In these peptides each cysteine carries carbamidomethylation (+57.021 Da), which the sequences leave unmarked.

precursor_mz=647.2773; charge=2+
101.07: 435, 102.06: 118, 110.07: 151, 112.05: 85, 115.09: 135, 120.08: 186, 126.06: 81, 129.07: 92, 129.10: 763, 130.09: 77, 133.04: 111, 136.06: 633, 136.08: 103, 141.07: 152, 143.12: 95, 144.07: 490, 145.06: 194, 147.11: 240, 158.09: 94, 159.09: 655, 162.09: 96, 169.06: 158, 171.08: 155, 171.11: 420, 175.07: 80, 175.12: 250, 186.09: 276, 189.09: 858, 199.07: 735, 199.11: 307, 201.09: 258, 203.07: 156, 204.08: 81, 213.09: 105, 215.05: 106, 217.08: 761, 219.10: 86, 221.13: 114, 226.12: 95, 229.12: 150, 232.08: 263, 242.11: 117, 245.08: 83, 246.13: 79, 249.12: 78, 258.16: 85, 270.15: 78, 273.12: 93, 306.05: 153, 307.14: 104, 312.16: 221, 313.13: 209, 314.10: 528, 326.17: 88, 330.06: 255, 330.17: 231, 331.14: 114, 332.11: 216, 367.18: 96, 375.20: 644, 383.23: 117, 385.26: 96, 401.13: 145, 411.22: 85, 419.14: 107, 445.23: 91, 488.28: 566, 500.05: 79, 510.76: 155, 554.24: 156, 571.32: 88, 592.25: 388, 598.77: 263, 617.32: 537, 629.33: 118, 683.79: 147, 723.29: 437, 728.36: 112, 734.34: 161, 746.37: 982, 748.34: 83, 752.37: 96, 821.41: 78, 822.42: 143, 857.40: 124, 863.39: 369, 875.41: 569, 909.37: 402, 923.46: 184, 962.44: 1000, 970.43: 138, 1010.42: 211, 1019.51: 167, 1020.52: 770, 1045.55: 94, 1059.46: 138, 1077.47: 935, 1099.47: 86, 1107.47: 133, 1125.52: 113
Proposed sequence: DTDSEEEIREA (99%)
Formula: C50H80N14O26
Mass error: +2.5 ppm
Bonds covered: 8 of 10
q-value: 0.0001
Peak labels: 962.44 y8; 746.37 y6; 1077.47 y9; 189.09 a2; 217.08 b2; 199.07 b2-H2O; 375.20 y3; 875.41 y7; 488.28 y4; 617.32 y5; 314.10 b3-H2O; 201.09 y2-H2O; 332.11 b3; 401.13 b4-H2O; 1059.46 y9-H2O; 857.40 y7-H2O; 102.06 imm E; 728.36 y6-H2O; 419.14 b4; 219.10 y2

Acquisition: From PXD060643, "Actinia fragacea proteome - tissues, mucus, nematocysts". The specimen is from Actinia fragacea. Sample details: extract: SDT buffer protein extract, trypsin digest. Proteolytic enzyme: trypsin. Note that the data were acquired on Q Exactive HF with HCD fragmentation.